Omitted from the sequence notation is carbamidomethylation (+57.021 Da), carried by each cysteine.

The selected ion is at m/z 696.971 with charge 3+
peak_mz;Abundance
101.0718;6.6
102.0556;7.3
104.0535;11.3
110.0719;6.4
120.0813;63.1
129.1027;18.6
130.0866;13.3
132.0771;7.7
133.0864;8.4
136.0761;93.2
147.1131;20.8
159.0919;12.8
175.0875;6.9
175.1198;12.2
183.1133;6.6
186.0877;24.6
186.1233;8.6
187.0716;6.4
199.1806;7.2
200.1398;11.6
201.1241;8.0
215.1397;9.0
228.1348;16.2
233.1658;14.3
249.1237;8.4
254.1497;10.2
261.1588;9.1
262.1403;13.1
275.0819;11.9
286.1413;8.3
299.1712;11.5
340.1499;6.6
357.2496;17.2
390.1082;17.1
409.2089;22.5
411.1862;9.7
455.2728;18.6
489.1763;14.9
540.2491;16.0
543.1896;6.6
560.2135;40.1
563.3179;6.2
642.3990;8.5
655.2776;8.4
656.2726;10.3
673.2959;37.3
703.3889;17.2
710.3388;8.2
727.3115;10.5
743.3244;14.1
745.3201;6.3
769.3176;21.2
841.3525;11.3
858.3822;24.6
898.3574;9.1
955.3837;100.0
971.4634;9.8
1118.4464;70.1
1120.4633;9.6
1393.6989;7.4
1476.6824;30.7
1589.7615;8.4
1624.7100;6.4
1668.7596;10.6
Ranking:
- NCDVAIANIYGENDMFDK | 0.99
Formula: C88H133N23O32S2 | Explained intensity: 70% | Protein match: Soluble N-ethylmaleimide sensitive factor (NSF) attachment protein, putative (TB927.1.3110, Q4GYR2) | Measured neutral mass: 2087.891 Da
Assigned peaks: 147.11 y1 +K | 262.14 y2 +D | 409.21 y3 +F | 540.25 y4 +M | 655.28 y5 +D | 769.32 y6 +N | 898.36 y7 +E | 955.38 y8 +G | 1118.45 y9 +Y | 275.08 b2 +NC | 390.11 b3 +D | 489.18 b4 +V | 560.21 b5 +A | 673.30 b6 +I | 858.38 b8 +AN | 971.46 b9 +I | 129.10 y1-H2O | 130.09 y1-NH3 | 543.19 b5-NH3 | 656.27 b6-NH3 | 727.31 b7-NH3 | 841.35 b8-NH3 | 186.09 internal AN | 187.07 internal GE | 200.14 internal NI-CO | 228.13 internal NI | 286.14 internal DVA | 299.17 internal IAN | 102.06 immonium E | 104.05 immonium M | 120.08 immonium F | 136.08 immonium Y

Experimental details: The sample comes from Trypanosoma brucei. The peptides come from proteins digested with trypsin. Mass spectrometer used: Q Exactive. The peak lists were processed by MaxQuant, which moves fragments of known charge to their 1+ m/z.